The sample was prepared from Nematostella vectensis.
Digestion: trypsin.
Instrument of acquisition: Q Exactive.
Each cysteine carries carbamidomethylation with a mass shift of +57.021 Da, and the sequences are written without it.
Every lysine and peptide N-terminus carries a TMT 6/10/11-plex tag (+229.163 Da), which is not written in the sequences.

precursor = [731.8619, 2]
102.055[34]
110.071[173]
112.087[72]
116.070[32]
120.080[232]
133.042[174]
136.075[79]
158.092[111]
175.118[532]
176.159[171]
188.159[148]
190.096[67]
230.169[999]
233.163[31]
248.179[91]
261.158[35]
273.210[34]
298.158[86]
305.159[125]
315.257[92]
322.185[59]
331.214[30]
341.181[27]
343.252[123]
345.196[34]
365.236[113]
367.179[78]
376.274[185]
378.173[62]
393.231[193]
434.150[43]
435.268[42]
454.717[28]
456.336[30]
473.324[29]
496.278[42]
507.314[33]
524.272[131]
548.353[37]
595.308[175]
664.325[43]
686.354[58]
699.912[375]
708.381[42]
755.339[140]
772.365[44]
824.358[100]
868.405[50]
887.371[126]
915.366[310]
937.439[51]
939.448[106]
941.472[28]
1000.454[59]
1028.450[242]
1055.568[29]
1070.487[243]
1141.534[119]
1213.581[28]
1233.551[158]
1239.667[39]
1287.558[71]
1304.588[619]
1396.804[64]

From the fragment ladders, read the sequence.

Precursor m/z 731.8619, charge 2+, neutral mass 1461.709 Da.

Reading from the C-terminal end, the y series starts at water plus a proton (19.018):
y1 175.118: +156.100 = R
y2 322.185: +147.067 = F
y3 435.268: +113.083 = L/I
y4 548.353: +113.085 = L/I
y5 708.381: +160.028 = C(+57.02)
y6 868.405: +160.024 = C(+57.02)
y7 939.448: +71.043 = A
y8 1070.487: +131.039 = M
From the final y ion to the full peptide (MH+): 392.23 = Y with the terminal +229.16

The b ladder begins at 1.007 (a proton) and is read from the N-terminus:
b1 393.231: +392.224 = Y with the terminal +229.16
b2 524.272: +131.041 = M
b3 595.308: +71.036 = A
b4 755.339: +160.031 = C(+57.02)
b5 915.366: +160.027 = C(+57.02)
b6 1028.450: +113.084 = L/I
b7 1141.534: +113.084 = L/I
Last b ion to MH+ minus water: 303.17 = maybe F + R; order not shown

The matching peptide is YMACCLLFR; 1461.713 Da is its calculated mass. The ladders do not distinguish L from I.

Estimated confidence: confident
Fragment ions:
m/z 112.087: imm. R-NH3
m/z 120.080: imm. F
m/z 133.042: imm. C(cam)
m/z 136.075: imm. Y
m/z 158.092: y1-NH3
m/z 175.118: y1
m/z 230.169: cleaved tag
m/z 305.159: y2-NH3
m/z 322.185: y2
m/z 365.236: a1
m/z 393.231: b1
m/z 434.150: int(CCL)
m/z 435.268: y3
m/z 496.278: a2
m/z 524.272: b2
m/z 548.353: y4
m/z 595.308: b3
m/z 708.381: y5
m/z 755.339: b4
m/z 868.405: y6
m/z 887.371: a5
m/z 915.366: b5
m/z 939.448: y7
m/z 1000.454: a6
m/z 1028.450: b6
m/z 1070.487: y8
m/z 1141.534: b7